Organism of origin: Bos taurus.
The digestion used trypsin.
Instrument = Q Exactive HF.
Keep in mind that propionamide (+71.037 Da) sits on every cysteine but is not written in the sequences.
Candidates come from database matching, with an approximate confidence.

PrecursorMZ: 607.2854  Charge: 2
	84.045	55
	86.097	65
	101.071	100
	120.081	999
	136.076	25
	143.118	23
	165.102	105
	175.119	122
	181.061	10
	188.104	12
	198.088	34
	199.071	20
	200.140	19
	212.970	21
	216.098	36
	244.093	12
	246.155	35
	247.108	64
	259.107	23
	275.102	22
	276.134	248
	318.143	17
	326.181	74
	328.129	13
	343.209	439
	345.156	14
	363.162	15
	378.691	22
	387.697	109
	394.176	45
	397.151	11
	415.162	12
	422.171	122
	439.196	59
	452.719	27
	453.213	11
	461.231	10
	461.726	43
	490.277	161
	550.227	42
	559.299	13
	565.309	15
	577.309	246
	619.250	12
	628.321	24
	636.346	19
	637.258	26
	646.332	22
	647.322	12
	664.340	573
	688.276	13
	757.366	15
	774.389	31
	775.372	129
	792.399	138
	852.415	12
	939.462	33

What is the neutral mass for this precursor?
1212.556 Da, where the mass equals 2 times (m/z − 1.00728).

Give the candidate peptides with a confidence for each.
[Gln->pyro-Glu]-QYFQSSFPAR, probability 0.99

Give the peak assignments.
175.12,y1
246.16,y2
343.21,y3
490.28,y4
577.31,y5
664.34,y6
792.40,y7
939.46,y8
275.10,b2
422.17,b3
550.23,b4
637.26,b5
326.18,y3-NH3
559.30,y5-H2O
646.33,y6-H2O
774.39,y7-H2O
775.37,y7-NH3
387.70,y7-H2O^2
461.23,y8-H2O^2
461.73,y8-NH3^2
619.25,b5-H2O
84.05,a1
247.11,a2
394.18,a3
188.10,int QS-CO
198.09,int QS-H2O
216.10,int QS
276.13,int FQ
439.20,int YFQ
101.07,immonium Q
120.08,immonium F
136.08,immonium Y

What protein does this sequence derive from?
2-iminobutanoate/2-iminopropanoate deaminase (RIDA, Q3T114), residues 98 to 107.

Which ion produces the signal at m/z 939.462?
At m/z 939.462 the ion is y8, which denotes the last 8 residues (FQSSFPAR), charge 1+.

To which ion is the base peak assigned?
m/z 120.081, ion immonium F, the immonium ion of phenylalanine.

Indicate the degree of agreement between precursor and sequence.
The calculated m/z is 607.2855, so the error is -0.1 ppm.